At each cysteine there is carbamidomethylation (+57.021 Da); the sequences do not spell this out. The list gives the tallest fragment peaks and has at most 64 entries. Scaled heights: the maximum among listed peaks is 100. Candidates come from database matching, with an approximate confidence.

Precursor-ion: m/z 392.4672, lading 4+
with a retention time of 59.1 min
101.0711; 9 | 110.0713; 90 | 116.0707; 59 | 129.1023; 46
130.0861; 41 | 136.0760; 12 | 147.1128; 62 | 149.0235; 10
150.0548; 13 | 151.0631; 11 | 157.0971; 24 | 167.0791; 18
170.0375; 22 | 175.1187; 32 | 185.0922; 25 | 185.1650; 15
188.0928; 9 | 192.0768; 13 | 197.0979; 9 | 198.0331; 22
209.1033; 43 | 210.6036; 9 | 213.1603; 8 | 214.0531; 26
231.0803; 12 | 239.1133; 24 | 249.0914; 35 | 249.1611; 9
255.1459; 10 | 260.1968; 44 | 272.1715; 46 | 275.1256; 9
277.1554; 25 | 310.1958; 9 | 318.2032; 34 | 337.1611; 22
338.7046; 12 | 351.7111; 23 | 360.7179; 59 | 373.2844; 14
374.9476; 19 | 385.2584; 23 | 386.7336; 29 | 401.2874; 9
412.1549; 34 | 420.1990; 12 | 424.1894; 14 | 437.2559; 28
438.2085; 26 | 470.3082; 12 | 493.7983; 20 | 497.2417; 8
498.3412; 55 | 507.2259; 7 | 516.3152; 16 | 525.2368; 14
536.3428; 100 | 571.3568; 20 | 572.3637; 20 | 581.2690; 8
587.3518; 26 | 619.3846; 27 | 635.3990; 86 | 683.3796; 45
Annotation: 175.1187 = y(1) | 272.1715 = y(2) | 385.2584 = y(3) | 498.3412 = y(4) | 635.3990 = y(5) | 318.2032 = y(5)++ | 386.7336 = y(6)++ | 437.2559 = y(7)++ | 493.7983 = y(8)++ | 209.1033 = b(2) | 337.1611 = b(3) | 438.2085 = b(4) | 581.2690 = b(5) | 255.1459 = y(2)-NH3 | 420.1990 = b(4)-H2O | 210.6036 = b(4)-H2O++ | 101.0711 = imm(Q) | 110.0713 = imm(H)
Leading candidate: AHQTE[Methyl]LTHHLLPR [0.90]
Theoretical neutral mass: 1565.8427 Da
Backbone bonds with an ion: 11 of 12
Observed mass: 1565.840 Da
Residues the ladder does not order: A1-H2

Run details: The analysed material came from Saccharomyces cerevisiae. Recorded for this sample: material: mitochondria. Enzyme: trypsin. MS/MS acquired on Orbitrap Exploris 480.